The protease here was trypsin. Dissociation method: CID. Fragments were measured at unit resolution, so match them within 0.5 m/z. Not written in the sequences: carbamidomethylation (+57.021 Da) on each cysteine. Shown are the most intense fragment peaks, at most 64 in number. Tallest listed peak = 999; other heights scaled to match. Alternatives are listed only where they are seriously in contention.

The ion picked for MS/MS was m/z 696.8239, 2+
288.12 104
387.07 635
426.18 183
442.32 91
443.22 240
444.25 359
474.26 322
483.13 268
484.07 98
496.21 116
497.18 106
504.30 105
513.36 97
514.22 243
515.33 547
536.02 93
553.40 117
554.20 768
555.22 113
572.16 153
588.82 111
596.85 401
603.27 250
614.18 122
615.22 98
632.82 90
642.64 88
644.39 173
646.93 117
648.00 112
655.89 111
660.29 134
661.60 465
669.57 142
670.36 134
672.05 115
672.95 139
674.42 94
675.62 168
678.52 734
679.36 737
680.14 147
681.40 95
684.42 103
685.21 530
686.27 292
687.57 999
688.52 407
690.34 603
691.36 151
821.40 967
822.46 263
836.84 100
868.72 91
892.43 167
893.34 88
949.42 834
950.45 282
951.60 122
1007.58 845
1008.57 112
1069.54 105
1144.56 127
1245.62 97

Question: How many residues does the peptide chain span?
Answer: The peptide is 14 residues long.

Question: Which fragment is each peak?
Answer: [(288.12, "y2"), (387.07, "y3"), (426.18, "b5-H2O"), (444.25, "b5"), (474.26, "y4"), (483.13, "b6-H2O"), (484.07, "b6-H2O M+1"), (554.20, "b7-H2O"), (555.22, "b7-H2O M+1"), (572.16, "b7"), (596.85, "y12++"), (603.27, "y5"), (685.21, "b8-H2O"), (686.27, "b8-H2O M+1"), (687.57, "parent-H2O++"), (690.34, "y6"), (691.36, "y6 M+1"), (821.40, "y7"), (822.46, "y7 M+1"), (892.43, "y8"), (893.34, "y8 M+1"), (949.42, "y9"), (950.45, "y9 M+1")]

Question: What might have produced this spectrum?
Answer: EAGGEGAMSESVLR 99%

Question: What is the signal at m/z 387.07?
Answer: The signal at m/z 387.07 is annotated y3: the last 3 residues (VLR), charge 1+.